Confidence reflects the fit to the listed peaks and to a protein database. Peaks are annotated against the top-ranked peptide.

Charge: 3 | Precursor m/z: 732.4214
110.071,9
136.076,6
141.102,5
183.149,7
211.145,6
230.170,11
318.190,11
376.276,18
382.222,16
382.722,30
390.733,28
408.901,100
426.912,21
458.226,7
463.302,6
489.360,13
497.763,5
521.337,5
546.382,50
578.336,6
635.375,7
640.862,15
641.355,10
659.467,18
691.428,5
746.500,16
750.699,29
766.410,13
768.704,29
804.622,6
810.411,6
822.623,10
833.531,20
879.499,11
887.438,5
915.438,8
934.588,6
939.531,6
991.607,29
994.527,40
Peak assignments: 136.076: immonium Y, 183.149: internal PL-CO, 211.145: internal PL, 230.170: intact tag, 318.190: b(3)^2, 376.276: y(1), 489.360: y(2), 497.763: b(6)^2, 546.382: y(3), 635.375: b(3), 659.467: y(4), 746.500: y(5), 766.410: b(4), 833.531: y(6), 879.499: b(5), 934.588: y(7), 991.607: y(8), 994.527: b(6)
Peptide call: YK[+229.1629]NMIDPLGTSSLGLK[+229.1629]
Estimated probability: 99%
Alternatives: none in contention
Monoisotopic mass: 2194.2437 Da
From protein: Sodium- and chloride-dependent glycine transporter 2 (Slc6a5, Q761V0)
Protein positions: 772-787
Organism: Mus musculus
Stretches of unproven order: Y1-N3, P7-L8

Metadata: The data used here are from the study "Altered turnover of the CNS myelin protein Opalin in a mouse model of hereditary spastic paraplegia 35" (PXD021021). Source organism: Mus musculus. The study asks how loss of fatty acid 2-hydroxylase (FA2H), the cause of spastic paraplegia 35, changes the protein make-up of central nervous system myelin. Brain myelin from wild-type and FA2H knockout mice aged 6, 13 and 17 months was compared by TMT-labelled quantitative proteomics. Conditions of this sample: material: brain myelin; mixed conditions: wild type and FA2H knockout at 6, 13 and 17 months. Peptides were generated by digestion with trypsin. The instrument in this experiment was LTQ Orbitrap Velos. Fragments with a clear isotope pattern were recalculated as singly charged ions.